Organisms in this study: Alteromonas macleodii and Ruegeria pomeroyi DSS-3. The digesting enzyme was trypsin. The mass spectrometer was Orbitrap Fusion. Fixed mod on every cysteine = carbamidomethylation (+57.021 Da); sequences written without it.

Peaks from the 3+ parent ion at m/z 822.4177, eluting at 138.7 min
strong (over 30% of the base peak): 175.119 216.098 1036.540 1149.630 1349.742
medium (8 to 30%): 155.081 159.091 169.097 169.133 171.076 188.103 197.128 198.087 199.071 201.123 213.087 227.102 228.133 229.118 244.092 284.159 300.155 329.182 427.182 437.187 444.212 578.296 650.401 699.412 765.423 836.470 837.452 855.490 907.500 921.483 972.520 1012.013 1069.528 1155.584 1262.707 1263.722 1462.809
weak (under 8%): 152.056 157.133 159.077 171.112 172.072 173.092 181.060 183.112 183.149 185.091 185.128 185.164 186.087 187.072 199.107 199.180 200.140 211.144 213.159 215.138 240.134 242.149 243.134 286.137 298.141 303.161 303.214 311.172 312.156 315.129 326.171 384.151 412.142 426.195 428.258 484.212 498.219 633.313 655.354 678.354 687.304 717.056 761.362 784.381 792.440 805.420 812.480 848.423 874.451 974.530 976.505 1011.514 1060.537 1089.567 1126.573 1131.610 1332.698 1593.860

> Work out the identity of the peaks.
175.119 is y1 | 303.214 is y2 | 650.401 is y5 | 765.423 is y6 | 836.470 is y7 | 907.500 is y8 | 1036.540 is y9 | 1149.630 is y10 | 1262.707 is y11 | 1349.742 is y12 | 1462.809 is y13 | 1593.860 is y14 | 1011.514 is y19^2 | 216.098 is b2 | 329.182 is b3 | 444.212 is b4 | 200.140 is y3-NH3^2 | 1131.610 is y10-H2O | 1332.698 is y12-NH3 | 198.087 is b2-H2O | 199.071 is b2-NH3 | 311.172 is b3-H2O | 312.156 is b3-NH3 | 426.195 is b4-H2O | 427.182 is b4-NH3 | 498.219 is b5-NH3 | 188.103 is a2 | 159.077 is int. DA-CO | 183.112 is int. LS-H2O | 186.087 is int. AN | 187.072 is int. DA | 201.123 is int. LS | 215.138 is int. LE-CO | 228.133 is int. NL | 229.118 is int. LD | 243.134 is int. LE | 244.092 is int. DAG | 300.155 is int. LDA | 315.129 is int. AGDA

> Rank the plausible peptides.
1. TNLDAGDANMLSLLEAADAYIKR	99%

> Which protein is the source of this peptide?
Monooxygenase (SPO3682, Q5LM81, Ruegeria pomeroyi), residues 283 to 305.

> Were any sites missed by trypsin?
Count: 1. Location: after K22.

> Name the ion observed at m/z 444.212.
It is b4 at m/z 444.212: the first 4 residues (TNLD), charge 1+.